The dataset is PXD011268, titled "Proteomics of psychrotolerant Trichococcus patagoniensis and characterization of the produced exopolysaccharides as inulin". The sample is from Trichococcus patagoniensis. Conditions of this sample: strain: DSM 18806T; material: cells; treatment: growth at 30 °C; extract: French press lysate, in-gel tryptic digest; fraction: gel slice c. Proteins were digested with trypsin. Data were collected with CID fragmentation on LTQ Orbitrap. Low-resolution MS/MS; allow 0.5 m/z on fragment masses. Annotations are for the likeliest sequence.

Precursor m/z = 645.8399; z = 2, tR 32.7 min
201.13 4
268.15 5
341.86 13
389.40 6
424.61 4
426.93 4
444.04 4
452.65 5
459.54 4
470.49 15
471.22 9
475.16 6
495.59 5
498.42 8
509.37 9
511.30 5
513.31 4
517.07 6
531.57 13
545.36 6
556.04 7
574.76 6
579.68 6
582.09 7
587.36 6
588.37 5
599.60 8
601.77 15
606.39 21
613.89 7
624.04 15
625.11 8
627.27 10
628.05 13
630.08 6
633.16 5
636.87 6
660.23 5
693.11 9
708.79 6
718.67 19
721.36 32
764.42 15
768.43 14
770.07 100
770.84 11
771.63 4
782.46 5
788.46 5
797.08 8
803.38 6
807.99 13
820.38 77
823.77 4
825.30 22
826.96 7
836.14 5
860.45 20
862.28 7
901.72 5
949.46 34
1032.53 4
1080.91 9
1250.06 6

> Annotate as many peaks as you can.
820.38 = y7, 949.46 = y8, 764.42 = b7-H2O, 471.22 = b4, 509.37 = y4, 636.87 = precursor-H2O++, 803.38 = y7-NH3, 782.46 = b7, 201.13 = a2

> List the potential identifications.
DLIEPTLGNYR 99%

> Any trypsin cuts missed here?
No missed sites.